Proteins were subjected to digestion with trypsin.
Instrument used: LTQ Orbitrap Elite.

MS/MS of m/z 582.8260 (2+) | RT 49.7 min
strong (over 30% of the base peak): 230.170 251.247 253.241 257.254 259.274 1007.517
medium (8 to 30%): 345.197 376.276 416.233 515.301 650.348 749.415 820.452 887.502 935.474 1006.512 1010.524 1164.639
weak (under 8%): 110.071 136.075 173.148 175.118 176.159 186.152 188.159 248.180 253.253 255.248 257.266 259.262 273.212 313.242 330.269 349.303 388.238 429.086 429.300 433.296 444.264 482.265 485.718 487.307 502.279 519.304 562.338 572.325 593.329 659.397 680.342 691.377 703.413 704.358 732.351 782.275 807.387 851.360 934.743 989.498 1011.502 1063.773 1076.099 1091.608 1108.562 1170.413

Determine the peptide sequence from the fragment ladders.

The precursor at m/z 582.8260 with charge 2+ has a neutral mass of 1163.637 Da.

y-ion series, C-terminus onward, starting at 19.018 (water plus a proton):
y1 376.276: +357.258 = K(+229.16)
y2 433.296: +57.020 = G
y3 593.329: +160.033 = C(+57.02)
y4 650.348: +57.019 = G
y5 749.415: +99.067 = V
y6 820.452: +71.037 = A
Last y -> MH+ (whole peptide): 344.19 = D with the terminal +229.16

b series, N-terminal end first, starting from the mass of a proton (1.007):
b1 345.197: +344.190 = D with the terminal +229.16
b2 416.233: +71.036 = A
b3 515.301: +99.068 = V
b4 572.325: +57.024 = G
b5 732.351: +160.026 = C(+57.02)
Beyond the last b ion, up to the whole peptide (MH+, less water): 414.28 = tentatively G + K(+229.16), order unknown

The spectrum matches [+229.1629]-DAVGC[+57.0215]GK[+229.1629], whose calculated mass is 1163.637 Da.

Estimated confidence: very strong
Annotation: 230.170 whole tag, 345.197 b1, 376.276 y1, 388.238 a2, 416.233 b2, 433.296 y2, 487.307 a3, 515.301 b3, 572.325 b4, 593.329 y3, 650.348 y4, 704.358 a5, 732.351 b5, 749.415 y5, 820.452 y6, 1164.639 p